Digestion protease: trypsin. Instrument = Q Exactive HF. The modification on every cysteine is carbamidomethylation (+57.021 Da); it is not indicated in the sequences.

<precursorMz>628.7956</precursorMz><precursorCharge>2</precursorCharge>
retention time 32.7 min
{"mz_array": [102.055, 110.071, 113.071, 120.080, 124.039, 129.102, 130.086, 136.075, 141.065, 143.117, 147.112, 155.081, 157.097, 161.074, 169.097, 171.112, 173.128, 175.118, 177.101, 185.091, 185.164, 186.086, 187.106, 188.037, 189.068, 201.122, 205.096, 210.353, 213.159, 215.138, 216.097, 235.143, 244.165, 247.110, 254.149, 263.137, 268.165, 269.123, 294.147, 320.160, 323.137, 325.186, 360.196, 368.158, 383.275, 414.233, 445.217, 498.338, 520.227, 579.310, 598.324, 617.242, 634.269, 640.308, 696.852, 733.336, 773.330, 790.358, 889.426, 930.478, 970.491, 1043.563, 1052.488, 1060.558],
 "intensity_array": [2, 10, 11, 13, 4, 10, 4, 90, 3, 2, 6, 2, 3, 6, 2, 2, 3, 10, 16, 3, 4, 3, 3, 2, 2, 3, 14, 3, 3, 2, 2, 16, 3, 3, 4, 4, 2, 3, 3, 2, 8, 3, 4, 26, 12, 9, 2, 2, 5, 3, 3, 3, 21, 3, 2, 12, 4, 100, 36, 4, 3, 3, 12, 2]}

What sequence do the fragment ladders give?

The precursor appears at m/z 628.7956 with charge 2+; its neutral mass is 1255.577 Da.

The y-ion series, read from the C-terminus, with a start of 19.018 (water plus a proton):
y1 175.118: +156.100 = R
y3 360.196: +185.078 = possibly A + N, or G + Q (order not shown)
y4 520.227: +160.031 = C(+57.02)
y5 634.269: +114.042 = N
y6 733.336: +99.067 = V
y7 790.358: +57.022 = G
y8 889.426: +99.068 = V
y9 1052.488: +163.062 = Y
Between the last y ion and the whole peptide (MH+): 204.10 = possibly F + G (order not shown)

The b series goes from the N-terminus, and its starting value is a proton (1.007):
b2 205.096: +204.089 = possibly F + G (order not shown)
b3 368.158: +163.062 = Y

From these steps alone: [gap 204.089]YVGVNC[gap 185.078]R.

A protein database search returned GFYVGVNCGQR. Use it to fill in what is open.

204.089: GF, 204.090 by calculation
185.078: GQ, 185.080 by calculation
Whole peptide: calculated 1255.577 Da, measured 1255.577.

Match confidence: 0.99
Peak annotations:
120.080  F immonium
129.102  int(VG-CO)
136.075  Y immonium
157.097  int(VG)
175.118  y1
177.101  a2
186.086  int(GQ)
205.096  b2
235.143  int(YV-CO)
263.137  int(YV)
320.160  int(YVG)
360.196  y3
368.158  b3
445.217  y8++
520.227  y4
617.242  y5-NH3
634.269  y5
733.336  y6
773.330  y7-NH3
790.358  y7
889.426  y8
1052.488  y9